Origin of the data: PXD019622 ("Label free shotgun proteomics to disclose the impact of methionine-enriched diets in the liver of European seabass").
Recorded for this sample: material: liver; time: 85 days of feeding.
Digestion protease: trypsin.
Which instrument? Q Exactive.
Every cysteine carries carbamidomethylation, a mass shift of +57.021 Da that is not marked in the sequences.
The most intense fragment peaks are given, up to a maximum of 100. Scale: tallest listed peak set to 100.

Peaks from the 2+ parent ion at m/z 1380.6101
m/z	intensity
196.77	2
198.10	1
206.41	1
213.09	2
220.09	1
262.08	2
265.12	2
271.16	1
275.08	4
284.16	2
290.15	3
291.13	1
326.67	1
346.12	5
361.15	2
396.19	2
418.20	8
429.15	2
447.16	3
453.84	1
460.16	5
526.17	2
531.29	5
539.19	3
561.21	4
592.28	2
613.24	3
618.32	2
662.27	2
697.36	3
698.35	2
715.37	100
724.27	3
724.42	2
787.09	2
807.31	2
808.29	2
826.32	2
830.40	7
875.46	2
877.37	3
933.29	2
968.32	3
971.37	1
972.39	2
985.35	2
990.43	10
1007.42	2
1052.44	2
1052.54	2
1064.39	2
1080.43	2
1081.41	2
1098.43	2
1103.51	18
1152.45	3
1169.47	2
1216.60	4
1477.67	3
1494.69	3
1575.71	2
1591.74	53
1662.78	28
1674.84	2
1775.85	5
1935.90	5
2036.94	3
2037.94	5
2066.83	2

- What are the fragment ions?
  715.37  y6
1591.74  y13
1662.78  y14
1103.51  y9
990.43  y8
418.20  y3
830.40  y7
1775.85  y15
2037.94  y17 iso1
1935.90  y16
346.12  CGQ internal
531.29  y4
460.16  NCGQ internal
275.08  NC internal
1216.60  y10
539.19  b4
1494.69  y12
290.15  y2
724.27  b6
1152.45  b10-NH3
2036.94  y17
697.36  y6-H2O
968.32  b8-NH3
1477.67  y12-NH3
447.16  CGQT internal
1169.47  b10
1098.43  b9
985.35  b8
807.31  b7-H2O
618.32  y5
262.08  TC internal
808.29  b7-NH3
361.15  b3-H2O
698.35  y6-NH3
1081.41  b9-NH3
265.12  b2
213.09  PD internal

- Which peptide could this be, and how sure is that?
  {"YTNCGQTCIAPDYILCDPSIQDR": "99%"}